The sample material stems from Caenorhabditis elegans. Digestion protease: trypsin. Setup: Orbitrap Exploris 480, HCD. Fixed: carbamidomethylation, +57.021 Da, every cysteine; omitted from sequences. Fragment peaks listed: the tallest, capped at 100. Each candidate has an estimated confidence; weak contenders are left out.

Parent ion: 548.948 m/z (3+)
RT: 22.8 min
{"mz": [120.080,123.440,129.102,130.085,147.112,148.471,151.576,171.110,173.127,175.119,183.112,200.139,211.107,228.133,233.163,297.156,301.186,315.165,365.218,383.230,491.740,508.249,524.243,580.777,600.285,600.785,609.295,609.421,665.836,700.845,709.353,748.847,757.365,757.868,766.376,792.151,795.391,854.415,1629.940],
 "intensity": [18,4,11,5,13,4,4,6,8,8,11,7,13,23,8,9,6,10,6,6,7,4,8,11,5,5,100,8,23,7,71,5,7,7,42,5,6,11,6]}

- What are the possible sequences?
  LNSIGLENTEENRR (confidence 0.99)

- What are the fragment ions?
  171.110 int(IG), 175.119 y1, 200.139 a2, 211.107 b2-NH3, 228.133 b2, 297.156 b3-H2O, 315.165 b3, 524.243 y8 2+, 600.285 y10-H2O 2+, 600.785 y10-NH3 2+, 609.295 y10 2+, 665.836 y11 2+, 700.845 y12-NH3 2+, 709.353 y12 2+, 757.365 y13-H2O 2+, 757.868 y13-H2O 2+ 13C, 766.376 y13 2+

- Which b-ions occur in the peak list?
  b2 and b3.